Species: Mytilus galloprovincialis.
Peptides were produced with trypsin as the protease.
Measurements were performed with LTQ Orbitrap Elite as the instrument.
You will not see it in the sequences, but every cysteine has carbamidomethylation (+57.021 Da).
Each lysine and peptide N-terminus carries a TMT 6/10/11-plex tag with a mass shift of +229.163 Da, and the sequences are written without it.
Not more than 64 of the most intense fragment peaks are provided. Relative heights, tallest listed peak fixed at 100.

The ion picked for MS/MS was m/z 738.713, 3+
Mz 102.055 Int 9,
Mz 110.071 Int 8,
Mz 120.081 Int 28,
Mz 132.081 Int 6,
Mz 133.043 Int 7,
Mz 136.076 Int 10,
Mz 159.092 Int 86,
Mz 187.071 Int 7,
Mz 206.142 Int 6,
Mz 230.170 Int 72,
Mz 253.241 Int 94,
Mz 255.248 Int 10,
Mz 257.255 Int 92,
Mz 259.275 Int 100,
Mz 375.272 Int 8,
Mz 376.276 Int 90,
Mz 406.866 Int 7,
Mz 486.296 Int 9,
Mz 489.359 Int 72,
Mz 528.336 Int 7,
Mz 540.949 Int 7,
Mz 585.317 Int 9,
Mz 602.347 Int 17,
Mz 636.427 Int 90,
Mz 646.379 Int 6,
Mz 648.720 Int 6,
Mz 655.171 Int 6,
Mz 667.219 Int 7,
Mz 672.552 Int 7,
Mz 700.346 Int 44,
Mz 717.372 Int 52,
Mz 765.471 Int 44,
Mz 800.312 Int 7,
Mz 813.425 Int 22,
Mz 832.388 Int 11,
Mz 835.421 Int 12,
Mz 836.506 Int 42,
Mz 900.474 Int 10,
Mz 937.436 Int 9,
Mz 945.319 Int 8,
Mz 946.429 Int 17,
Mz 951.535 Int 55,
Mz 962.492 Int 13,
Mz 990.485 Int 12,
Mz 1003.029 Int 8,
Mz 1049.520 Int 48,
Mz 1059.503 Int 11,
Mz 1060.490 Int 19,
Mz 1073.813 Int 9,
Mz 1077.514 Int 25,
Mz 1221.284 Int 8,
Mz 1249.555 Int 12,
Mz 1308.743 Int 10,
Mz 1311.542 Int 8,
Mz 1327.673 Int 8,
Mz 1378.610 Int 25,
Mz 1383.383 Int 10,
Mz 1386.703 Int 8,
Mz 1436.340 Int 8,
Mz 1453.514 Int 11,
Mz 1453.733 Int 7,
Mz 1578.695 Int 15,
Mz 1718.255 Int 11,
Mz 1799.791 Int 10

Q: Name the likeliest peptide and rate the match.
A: RTDDICSWDAEFLK
Confidence: 0.99

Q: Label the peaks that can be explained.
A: Imm-E at 102.06, Imm-F at 120.08, Imm-C(cam) at 133.04, Imm-W at 159.09, DA internal at 187.07, intact tag at 230.17, y1+ at 376.28, y2+ at 489.36, b3-NH3+ at 585.32, b3+ at 602.35, y3+ at 636.43, b4-NH3+ at 700.35, b4+ at 717.37, y4+ at 765.47, b5-NH3+ at 813.43, y5+ at 836.51, y6+ at 951.54, a6+ at 962.49, b6+ at 990.49, a7+ at 1049.52, b7-H2O+ at 1059.50, b7-NH3+ at 1060.49, b7+ at 1077.51, b11+ at 1578.70

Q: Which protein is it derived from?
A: S-phase kinase-associated protein 1 (MGAL_10B091000, A0A8B6F7R2), residues 80 to 93.

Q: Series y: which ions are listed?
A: y1, y2, y3, y4, y5 and y6.